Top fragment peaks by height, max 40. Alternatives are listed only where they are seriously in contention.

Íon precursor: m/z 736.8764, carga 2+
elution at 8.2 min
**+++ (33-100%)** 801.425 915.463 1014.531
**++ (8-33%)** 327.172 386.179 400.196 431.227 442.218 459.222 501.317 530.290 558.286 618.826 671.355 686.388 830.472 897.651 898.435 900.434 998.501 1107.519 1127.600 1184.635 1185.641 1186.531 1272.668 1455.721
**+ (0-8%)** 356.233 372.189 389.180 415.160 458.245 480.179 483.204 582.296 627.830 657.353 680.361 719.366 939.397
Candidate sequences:
  NSSGLVNDNAVNIR (confidence 0.99)
Formula: C59H101N21O23
Share of listed intensity explained: 63%
Backbone bonds with an ion: 7 of 13
Protein match: 60S ribosomal protein L28, putative (PBK173_000187000, A0A113RLJ7)
Position in protein: 45-58
Stretches of unproven order: N1-S3, N9-A10, V11-R14
Fragment ions: y(4) at 501.317 | y(6) at 686.388 | y(7) at 801.425 | y(8) at 915.463 | y(9) at 1014.531 | y(10) at 1127.600 | y(11) at 1184.635 | b(5) at 459.222 | b(6) at 558.286 | y(8)-NH3 at 898.435 | y(12)-NH3 2+ at 627.830 | a(5) at 431.227 | a(6) at 530.290 | y(11) isotope at 1185.641

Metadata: Peptides were generated by digestion with trypsin.